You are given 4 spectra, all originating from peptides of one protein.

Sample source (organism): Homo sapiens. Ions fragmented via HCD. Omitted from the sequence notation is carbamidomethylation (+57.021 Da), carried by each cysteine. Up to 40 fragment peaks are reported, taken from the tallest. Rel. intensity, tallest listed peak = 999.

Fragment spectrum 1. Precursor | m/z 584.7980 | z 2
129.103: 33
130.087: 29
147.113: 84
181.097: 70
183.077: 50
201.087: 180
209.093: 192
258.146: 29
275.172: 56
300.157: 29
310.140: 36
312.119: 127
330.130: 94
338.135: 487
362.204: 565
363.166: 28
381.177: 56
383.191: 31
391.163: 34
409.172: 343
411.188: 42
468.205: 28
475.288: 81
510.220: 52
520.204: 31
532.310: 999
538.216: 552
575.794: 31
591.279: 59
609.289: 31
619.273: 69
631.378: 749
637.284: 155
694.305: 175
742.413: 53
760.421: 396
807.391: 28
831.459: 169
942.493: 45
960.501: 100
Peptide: [-17.0265]-QPEAEVGISQK
ID confidence: 0.99
Fragment ions: {"y1-18": 129.103, "y1-17": 130.087, "y1": 147.113, "a2": 181.097, "internal-EA-18": 183.077, "internal-EA": 201.087, "b2": 209.093, "y2-17": 258.146, "y2": 275.172, "internal-AEV": 300.157, "a3": 310.140, "internal-EAE-18": 312.119, "internal-EAE": 330.130, "b3": 338.135, "y3": 362.204, "a4": 381.177, "b4-18": 391.163, "b4": 409.172, "y4": 475.288, "a5": 510.220, "b5-18": 520.204, "y5": 532.310, "b5": 538.216, "parent-18(2+)": 575.794, "a6": 609.289, "b6-18": 619.273, "y6": 631.378, "b6": 637.284, "b7": 694.305, "y7-18": 742.413, "y7": 760.421, "b8": 807.391, "y8": 831.459, "y9-18": 942.493, "y9": 960.501}

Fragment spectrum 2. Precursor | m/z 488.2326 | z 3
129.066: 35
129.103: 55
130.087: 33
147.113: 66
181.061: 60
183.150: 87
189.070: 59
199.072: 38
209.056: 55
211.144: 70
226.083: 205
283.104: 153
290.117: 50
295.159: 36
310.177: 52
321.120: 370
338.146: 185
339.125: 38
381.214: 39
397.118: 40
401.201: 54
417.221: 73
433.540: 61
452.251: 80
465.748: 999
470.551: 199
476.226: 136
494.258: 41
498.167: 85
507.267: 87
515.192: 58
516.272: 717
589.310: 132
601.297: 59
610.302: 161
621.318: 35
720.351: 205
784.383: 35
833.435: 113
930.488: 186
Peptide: ENGMTPLMHAAYK
ID confidence: 0.99
Fragment ions: {"y1-18": 129.103, "y1-17": 130.087, "y1": 147.113, "internal-PL-28": 183.150, "internal-GM": 189.070, "internal-PL": 211.144, "b2-18": 226.083, "b3-18": 283.104, "internal-GMT": 290.117, "y5(2+)": 295.159, "y2": 310.177, "y3": 381.214, "y7(2+)": 417.221, "y4": 452.251, "y8(2+)": 465.748, "y9-18(2+)": 507.267, "b5-18": 515.192, "y9(2+)": 516.272, "y5": 589.310, "y11-18(2+)": 601.297, "y11(2+)": 610.302, "internal-PLMHAA": 621.318, "y6": 720.351, "y7": 833.435, "y8": 930.488}

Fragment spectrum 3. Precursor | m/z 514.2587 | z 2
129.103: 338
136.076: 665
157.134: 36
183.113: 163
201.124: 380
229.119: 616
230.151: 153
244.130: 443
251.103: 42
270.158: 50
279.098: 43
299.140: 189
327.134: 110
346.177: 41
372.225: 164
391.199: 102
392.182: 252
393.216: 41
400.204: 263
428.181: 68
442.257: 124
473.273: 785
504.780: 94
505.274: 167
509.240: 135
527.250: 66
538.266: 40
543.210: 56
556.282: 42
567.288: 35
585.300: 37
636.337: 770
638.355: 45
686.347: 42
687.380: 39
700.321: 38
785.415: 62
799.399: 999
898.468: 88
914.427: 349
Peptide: LDYYTKPQ
ID confidence: 0.99
Fragment ions: {"imm(Y)": 136.076, "a2": 201.124, "b2": 229.119, "internal-TK": 230.151, "y2": 244.130, "internal-DY-28": 251.103, "internal-DY": 279.098, "internal-YY-28": 299.140, "internal-YY": 327.134, "y3": 372.225, "y6-18(2+)": 391.199, "b3": 392.182, "internal-YTK": 393.216, "y6(2+)": 400.204, "internal-YYT": 428.181, "y4": 473.273, "internal-DYYT": 543.210, "y5": 636.337, "y6": 799.399, "y7": 914.427}

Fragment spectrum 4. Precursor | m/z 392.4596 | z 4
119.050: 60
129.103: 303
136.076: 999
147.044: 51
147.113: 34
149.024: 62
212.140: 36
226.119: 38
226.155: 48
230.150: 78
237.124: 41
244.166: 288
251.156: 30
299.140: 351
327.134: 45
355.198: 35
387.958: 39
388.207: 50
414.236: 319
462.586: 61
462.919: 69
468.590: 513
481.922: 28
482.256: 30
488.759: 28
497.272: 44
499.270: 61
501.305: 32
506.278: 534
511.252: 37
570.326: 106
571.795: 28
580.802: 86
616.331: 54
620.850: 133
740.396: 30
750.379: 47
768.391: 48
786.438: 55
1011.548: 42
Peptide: YYTKPQGLDKEPK
ID confidence: 0.99
Fragment ions: {"y1-18": 129.103, "imm(Y)": 136.076, "y1": 147.113, "internal-TK-18": 212.140, "internal-PQ": 226.119, "y2-18": 226.155, "internal-TK": 230.150, "y2": 244.166, "y4(2+)": 251.156, "a2": 299.140, "b2": 327.134, "y3-18": 355.198, "parent-18(4+)": 387.958, "parent-17(4+)": 388.207, "y11(3+)": 414.236, "y12(3+)": 468.590, "y9-18(2+)": 497.272, "y4": 501.305, "y9(2+)": 506.278, "internal-PQGLD": 511.252, "y10(2+)": 570.326, "y5": 616.331, "y11(2+)": 620.850, "y7": 786.438, "y9": 1011.548}

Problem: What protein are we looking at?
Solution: Ankyrin repeat and MYND domain-containing protein 2 (ANKMY2, Q8IV38).

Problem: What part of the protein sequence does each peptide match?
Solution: ENGMTPLMHAAYK (44-56), LDYYTKPQ (141-148), YYTKPQGLDKEPK (143-155), QPEAEVGISQK (395-405).

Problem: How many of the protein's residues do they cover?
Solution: 39 of the 441 residues, or 9%.